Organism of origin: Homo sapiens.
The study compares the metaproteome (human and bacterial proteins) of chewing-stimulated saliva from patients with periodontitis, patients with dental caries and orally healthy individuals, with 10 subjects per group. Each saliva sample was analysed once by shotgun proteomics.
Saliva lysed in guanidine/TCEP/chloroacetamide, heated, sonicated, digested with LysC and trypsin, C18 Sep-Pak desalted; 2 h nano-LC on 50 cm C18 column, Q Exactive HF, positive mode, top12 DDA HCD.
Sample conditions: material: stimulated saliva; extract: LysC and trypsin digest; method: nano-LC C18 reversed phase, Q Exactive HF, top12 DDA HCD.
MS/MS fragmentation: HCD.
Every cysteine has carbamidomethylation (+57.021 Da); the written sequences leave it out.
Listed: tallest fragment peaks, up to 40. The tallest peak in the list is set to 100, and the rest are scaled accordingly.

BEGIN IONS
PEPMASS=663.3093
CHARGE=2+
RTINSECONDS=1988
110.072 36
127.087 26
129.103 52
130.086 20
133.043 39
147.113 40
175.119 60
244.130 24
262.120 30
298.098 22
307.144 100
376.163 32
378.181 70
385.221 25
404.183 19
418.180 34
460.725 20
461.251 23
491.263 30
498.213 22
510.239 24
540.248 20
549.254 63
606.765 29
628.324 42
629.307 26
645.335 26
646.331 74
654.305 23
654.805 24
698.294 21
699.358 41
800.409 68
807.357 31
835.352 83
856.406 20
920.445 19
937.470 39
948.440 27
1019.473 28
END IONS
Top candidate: LDCHTAHIACK
Estimated confidence: 0.50
Could also be: IDCHTAHIACK (0.50)
Measured neutral mass: 1324.604 Da
Fragment ions, taking the likeliest candidate: 147.113 y1, 307.144 y2, 378.181 y3, 491.263 y4, 628.324 y5, 699.358 y6, 800.409 y7, 937.470 y8, 549.254 y9(2+), 606.765 y10(2+), 698.294 b6, 835.352 b7, 418.180 b7(2+), 948.440 b8, 1019.473 b9, 510.239 b9(2+), 129.103 y1-H2O, 130.086 y1-NH3, 920.445 y8-NH3, 460.725 y8-NH3(2+), 540.248 y9-H2O(2+), 807.357 a7, 654.305 parent-H2O(2+), 298.098 int. CH, 110.072 H immonium, 133.043 C(cam) immonium, 654.805 parent-H2O(2+) M+1